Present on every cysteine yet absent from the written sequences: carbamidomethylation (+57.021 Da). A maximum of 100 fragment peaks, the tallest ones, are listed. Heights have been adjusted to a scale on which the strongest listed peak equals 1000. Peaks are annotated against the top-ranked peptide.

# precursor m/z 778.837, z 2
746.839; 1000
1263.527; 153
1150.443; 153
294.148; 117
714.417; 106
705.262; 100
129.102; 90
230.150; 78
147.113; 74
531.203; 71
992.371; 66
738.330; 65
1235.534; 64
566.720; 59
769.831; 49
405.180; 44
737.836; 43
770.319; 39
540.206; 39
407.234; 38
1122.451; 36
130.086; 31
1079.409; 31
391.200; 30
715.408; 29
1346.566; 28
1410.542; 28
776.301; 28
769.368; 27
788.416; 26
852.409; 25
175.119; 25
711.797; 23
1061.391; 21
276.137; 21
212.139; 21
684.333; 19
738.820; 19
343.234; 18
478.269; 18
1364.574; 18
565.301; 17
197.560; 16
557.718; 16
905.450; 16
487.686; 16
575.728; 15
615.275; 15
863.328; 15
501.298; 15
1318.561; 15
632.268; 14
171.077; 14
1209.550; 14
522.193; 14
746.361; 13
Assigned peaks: [(147.113, "y(1)+ +K"), (294.148, "y(2)+ +M[Oxidation]"), (407.234, "y(3)+ +L"), (478.269, "y(4)+ +A"), (565.301, "y(5)+ +S"), (852.409, "y(8)+ +ASE"), (705.262, "b(6)+"), (776.301, "b(7)+ +A"), (863.328, "b(8)+ +S"), (992.371, "b(9)+ +E"), (1079.409, "b(10)+ +S"), (540.206, "b(10)++"), (1150.443, "b(11)+ +A"), (575.728, "b(11)++"), (1263.527, "b(12)+ +L"), (632.268, "b(12)++"), (129.102, "y(1)-H2O+"), (130.086, "y(1)-NH3+"), (230.150, "y(2)-CH4SO+"), (276.137, "y(2)-H2O+"), (343.234, "y(3)-CH4SO+"), (788.416, "y(8)-CH4SO+"), (487.686, "b(9)-H2O++"), (1061.391, "b(10)-H2O+"), (531.203, "b(10)-H2O++"), (566.720, "b(11)-H2O++"), (1346.566, "b(13)-CH4SO+"), (1122.451, "a(11)+"), (1235.534, "a(12)+"), (746.839, "precursor-CH4SO++"), (769.831, "precursor-H2O++"), (770.319, "precursor-NH3++")]
Best match: RECSGDASESALM[Oxidation]K
Certainty: 0.99
PTMs: oxidation on M13
Monoisotopic mass: 1555.6607 Da
Explained intensity: 80%
Bond coverage: 8 of 13
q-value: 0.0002
Precursor neutral mass: 1555.659 Da

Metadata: The digest was prepared with trypsin. Ions fragmented via HCD.